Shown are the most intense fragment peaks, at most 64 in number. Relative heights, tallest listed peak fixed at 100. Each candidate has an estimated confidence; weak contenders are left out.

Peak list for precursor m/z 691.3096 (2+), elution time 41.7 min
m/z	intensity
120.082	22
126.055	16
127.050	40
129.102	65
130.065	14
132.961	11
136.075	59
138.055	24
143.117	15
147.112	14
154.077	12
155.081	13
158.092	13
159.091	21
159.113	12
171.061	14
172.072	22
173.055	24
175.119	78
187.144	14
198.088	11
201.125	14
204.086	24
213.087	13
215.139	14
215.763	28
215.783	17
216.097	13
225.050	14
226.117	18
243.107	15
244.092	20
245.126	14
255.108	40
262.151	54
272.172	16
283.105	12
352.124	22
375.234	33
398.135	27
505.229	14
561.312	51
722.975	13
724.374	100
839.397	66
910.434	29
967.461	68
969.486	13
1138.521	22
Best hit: GDAGNGADYWISR
Chance of being right: 0.99
Modifications: none | Elemental formula: C59H84N18O21 | Calculated mass: 1380.6058 Da | Precursor error: -0.9 ppm | Explained intensity: 57% | Source protein: N-acetylglucosaminylphosphatidylinositol deacetylase (AFUA_8G00630, Q4WB08) | Protein positions: 56-68 | Cleavage: one end was not made by the enzyme
Marked peaks:
m/z 136.08: immonium Y
m/z 158.09: y_1-NH3
m/z 159.09: immonium W
m/z 172.07: internal GN
m/z 173.06: b_2
m/z 175.12: y_1
m/z 216.10: a_3
m/z 243.11: internal AGN
m/z 244.09: b_3
m/z 245.13: y_2-NH3
m/z 262.15: y_2
m/z 283.11: b_4-H2O
m/z 375.23: y_3
m/z 398.14: b_5-NH3
m/z 561.31: y_4
m/z 724.37: y_5
m/z 839.40: y_6
m/z 910.43: y_7
m/z 967.46: y_8
m/z 1138.52: y_10

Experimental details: Digestion of the proteins employed trypsin. The spectra were recorded on Q Exactive HF.